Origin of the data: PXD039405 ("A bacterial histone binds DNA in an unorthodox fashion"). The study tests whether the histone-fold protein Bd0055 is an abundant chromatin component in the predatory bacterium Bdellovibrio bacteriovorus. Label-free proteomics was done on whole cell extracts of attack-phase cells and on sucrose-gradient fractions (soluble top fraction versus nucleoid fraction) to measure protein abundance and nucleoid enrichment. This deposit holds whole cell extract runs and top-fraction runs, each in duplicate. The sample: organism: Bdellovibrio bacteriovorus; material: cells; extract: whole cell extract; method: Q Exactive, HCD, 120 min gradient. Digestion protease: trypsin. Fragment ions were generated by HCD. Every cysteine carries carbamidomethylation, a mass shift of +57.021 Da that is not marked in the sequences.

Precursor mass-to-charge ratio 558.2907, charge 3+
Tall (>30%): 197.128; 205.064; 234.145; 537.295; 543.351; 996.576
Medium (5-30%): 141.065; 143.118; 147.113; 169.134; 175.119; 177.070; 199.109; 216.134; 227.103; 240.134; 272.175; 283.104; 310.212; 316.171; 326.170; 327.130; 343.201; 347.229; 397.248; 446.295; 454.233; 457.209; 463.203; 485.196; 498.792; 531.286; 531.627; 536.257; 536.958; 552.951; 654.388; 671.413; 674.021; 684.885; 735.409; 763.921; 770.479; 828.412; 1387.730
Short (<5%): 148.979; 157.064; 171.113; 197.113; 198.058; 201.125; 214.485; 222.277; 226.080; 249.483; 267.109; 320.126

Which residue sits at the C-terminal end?
That is lysine (K).

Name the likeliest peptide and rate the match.
M(ox)GTNEKPEVQPVISK
Estimated probability: 0.99
Not ruled out: n/a

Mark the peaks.
141.07 [b2-CH4SO] | 147.11 [y1] | 169.13 [int(PV-CO)] | 177.07 [a2] | 197.13 [int(PV)] | 199.11 [int(PE-CO)] | 201.13 [int(IS)] | 205.06 [b2] | 216.13 [y2-H2O] | 227.10 [int(PE)] | 234.15 [y2] | 272.18 [y5(2+)] | 310.21 [int(PVI)] | 326.17 [int(PEV)] | 347.23 [y3] | 446.30 [y4] | 454.23 [int(PEVQ)] | 485.20 [b5-CH4SO] | 498.79 [y9(2+)] | 536.96 [p-CH4SO(3+)] | 537.30 [p-CH4SO(3+) iso1] | 543.35 [y5] | 654.39 [y6-NH3] | 671.41 [y6] | 770.48 [y7] | 996.58 [y9]

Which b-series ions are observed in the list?
b2.

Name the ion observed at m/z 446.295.
The annotation at m/z 446.295 is y4, which stands for the last 4 residues (VISK), charge 1+.

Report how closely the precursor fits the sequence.
m/z (calc) = 558.2907; error = +0.1 ppm.

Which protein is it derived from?
ATPase (B9G79_05365, A0A1Z3ND71, Bdellovibrio bacteriovorus), residues 193 to 207.